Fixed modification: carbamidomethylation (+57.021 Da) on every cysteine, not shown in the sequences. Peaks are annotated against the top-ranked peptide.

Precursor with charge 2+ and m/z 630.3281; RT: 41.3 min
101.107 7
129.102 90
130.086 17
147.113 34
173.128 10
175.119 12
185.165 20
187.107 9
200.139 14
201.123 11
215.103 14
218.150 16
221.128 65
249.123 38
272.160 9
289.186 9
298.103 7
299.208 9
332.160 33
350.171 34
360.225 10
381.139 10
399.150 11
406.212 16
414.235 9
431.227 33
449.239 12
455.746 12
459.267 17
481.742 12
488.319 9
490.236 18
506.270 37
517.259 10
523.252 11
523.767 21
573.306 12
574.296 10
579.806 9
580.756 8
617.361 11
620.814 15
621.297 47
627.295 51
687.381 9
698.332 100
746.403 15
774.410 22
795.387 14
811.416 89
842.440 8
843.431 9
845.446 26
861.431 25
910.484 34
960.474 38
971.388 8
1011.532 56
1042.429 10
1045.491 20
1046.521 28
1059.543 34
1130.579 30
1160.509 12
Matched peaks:
173.128 → int(TV-CO)
175.119 → y1
201.123 → int(TV)
221.128 → a2
249.123 → b2
332.160 → b3-H2O
350.171 → b3
406.212 → y7++
431.227 → b4-H2O
449.239 → b4
455.746 → y8++
490.236 → y4
506.270 → y9++
579.806 → y10++
627.295 → y5
698.332 → y6
811.416 → y7
910.484 → y8
1011.532 → y9
First choice: TFTVIAHNNSR (0.99)
Modifications: none
Monoisotopic mass: 1258.6418 Da
Bonds covered: 8 of 10
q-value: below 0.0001
Order not shown by the fragments: N8-S10

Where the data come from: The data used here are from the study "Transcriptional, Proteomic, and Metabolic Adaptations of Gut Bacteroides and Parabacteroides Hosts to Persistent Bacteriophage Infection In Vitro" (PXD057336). Digestion: trypsin. Mass spectrometer Orbitrap Exploris 480, fragmentation HCD.